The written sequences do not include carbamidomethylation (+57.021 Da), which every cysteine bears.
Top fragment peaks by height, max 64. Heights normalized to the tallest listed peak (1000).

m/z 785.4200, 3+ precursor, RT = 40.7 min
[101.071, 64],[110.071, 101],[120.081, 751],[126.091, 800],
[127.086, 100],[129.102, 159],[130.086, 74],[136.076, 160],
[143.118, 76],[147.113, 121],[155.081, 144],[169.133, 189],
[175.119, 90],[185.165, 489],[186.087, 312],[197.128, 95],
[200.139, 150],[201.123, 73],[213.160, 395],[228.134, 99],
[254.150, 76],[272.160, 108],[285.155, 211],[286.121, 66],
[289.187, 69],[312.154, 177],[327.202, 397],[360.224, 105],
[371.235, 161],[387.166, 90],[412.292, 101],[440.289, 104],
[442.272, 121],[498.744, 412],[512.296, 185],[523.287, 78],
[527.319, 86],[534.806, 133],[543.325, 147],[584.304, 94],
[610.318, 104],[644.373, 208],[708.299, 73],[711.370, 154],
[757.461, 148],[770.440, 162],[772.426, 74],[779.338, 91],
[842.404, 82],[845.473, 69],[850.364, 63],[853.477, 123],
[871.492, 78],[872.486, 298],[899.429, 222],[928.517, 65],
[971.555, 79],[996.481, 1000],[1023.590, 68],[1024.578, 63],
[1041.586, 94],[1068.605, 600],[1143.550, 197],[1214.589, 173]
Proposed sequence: IVNISSGVTK[Acetyl]VAFPGMTSYAAAK
Confidence: secure, 99%
Formula: C106H172N26O32S | Calculated mass: 2353.2352 Da | Precursor mass error: +1.3 ppm | Intensity explained: 67% | Backbone bonds with an ion: 18 of 22 | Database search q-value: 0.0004 | Measured neutral mass: 2353.238 Da | Order not fixed by the main ion series: I1-V2, S6-V8
Ions assigned: 996.481 is y10 | 126.091 is imm(K(ac)-NH3) | 120.081 is imm(F) | 185.165 is a2 | 498.744 is y10++ | 327.202 is b3 | 213.160 is b2 | 899.429 is y9 | 1143.550 is y11 | 512.296 is b10-H2O++ | 1214.589 is y12 | 770.440 is b8 | 136.076 is imm(Y) | 129.102 is y1-H2O | 711.370 is y7 | 200.139 is y2-H2O | 155.081 is int PG | 853.477 is b9-H2O | 147.113 is y1 | 272.160 is y3-NH3 | 360.224 is y4 | 610.318 is y6 | 440.289 is b4 | 412.292 is a4 | 127.086 is int PG-CO | 228.134 is int NI | 1041.586 is b10 | 527.319 is b5 | 842.404 is y8 | 523.287 is y5 | 871.492 is b9 | 143.118 is imm(K(ac)) | 130.086 is y1-NH3 | 201.123 is y2-NH3 | 289.187 is y3 | 1023.590 is b10-H2O | 286.121 is int PGM

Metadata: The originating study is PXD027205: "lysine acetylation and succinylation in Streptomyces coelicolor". The biological source of the sample is Streptomyces coelicolor. The study maps lysine acetylation and succinylation in Streptomyces coelicolor and tests how deleting the sirtuin-type deacylases CobB1 and CobB2 changes them. Wild type was profiled for the acetylome, and wild type, ∆SccobB1 and ∆SccobB2 were quantified in three biological replicates after antibody enrichment of acetylated or succinylated peptides. Peptides were generated by digestion with trypsin. Mass spectrometer: Q Exactive HF-X. Fragmentation method: HCD.